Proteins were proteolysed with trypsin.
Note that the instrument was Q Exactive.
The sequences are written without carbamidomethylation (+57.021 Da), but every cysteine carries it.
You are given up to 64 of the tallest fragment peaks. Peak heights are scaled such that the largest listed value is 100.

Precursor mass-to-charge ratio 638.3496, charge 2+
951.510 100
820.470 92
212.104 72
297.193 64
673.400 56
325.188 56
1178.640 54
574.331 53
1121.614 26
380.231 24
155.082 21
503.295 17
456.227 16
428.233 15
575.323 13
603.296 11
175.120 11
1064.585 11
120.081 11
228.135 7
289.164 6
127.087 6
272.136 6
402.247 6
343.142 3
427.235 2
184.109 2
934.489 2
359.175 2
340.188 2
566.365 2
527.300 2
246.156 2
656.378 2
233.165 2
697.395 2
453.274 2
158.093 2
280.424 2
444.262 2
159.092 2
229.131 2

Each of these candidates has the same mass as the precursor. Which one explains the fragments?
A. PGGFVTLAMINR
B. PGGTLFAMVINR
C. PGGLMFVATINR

C
Matching b and y ions: 9 for A, 8 for B and 16 for C.

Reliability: almost certain, 99%
Ion assignments: 120.081 = imm F, 127.087 = a2, 155.082 = b2, 158.093 = y1-NH3, 175.120 = y1, 184.109 = a3, 212.104 = b3, 228.135 = internal-IN, 272.136 = y2-NH3, 289.164 = y2, 297.193 = a4, 325.188 = b4, 359.175 = internal-GGLM, 402.247 = y3, 428.233 = a5, 456.227 = b5, 503.295 = y4, 574.331 = y5, 603.296 = b6, 656.378 = y6-NH3, 673.400 = y6, 820.470 = y7, 934.489 = y8-NH3, 951.510 = y8, 1064.585 = y9, 1121.614 = y10, 1178.640 = y11